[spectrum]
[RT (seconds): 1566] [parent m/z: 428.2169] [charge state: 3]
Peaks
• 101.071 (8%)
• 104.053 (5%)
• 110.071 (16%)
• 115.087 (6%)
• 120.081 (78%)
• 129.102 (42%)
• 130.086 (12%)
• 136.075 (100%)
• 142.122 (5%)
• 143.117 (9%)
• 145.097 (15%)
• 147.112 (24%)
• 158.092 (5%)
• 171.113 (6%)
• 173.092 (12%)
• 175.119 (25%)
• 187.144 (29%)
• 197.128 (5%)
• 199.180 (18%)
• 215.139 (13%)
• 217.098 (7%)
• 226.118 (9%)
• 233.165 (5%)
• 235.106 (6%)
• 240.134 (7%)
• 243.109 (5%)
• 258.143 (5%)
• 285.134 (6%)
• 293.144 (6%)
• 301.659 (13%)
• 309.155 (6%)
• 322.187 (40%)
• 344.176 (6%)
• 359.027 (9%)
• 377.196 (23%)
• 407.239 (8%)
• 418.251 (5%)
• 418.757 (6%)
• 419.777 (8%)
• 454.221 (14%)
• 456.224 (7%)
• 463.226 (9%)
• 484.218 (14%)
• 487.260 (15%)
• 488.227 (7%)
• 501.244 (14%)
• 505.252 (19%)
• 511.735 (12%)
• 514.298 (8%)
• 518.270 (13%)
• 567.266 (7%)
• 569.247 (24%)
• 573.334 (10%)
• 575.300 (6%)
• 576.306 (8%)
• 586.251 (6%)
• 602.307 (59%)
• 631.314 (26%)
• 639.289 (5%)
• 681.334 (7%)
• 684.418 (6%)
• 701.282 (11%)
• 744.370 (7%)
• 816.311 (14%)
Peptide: KFNQYPQAMR
Match probability: 99%
Could also be: nothing close
Mods: none; Calculated mass: 1281.6288 Da; Precursor error: +0.0 ppm; Intensity explained: 41%; Backbone bonds with an ion: 5 of 9; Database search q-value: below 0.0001; From protein: 26S proteasome non-ATPase regulatory subunit 2 (100121377, A0A7M7GEY0); Protein positions: 241-250; Measured neutral mass: 1281.629 Da; Order not fixed by the main ion series: K1-Q4, A8-M9
Peak labels: 175.119 = y_1; 377.196 = y_3; 505.252 = y_4; 602.307 = y_5; 301.659 = y_5(2+); 518.270 = b_4; 681.334 = b_5; 158.092 = y_1-17; 488.227 = y_4-17; 293.144 = y_5-17(2+); 501.244 = b_4-17; 101.071 = Q immonium; 104.053 = M immonium; 120.081 = F immonium; 136.075 = Y immonium

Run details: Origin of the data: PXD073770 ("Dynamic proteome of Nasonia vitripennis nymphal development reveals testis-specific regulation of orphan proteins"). This sample is of Nasonia vitripennis origin. enzyme=trypsin. Acquisition was done on Q Exactive HF.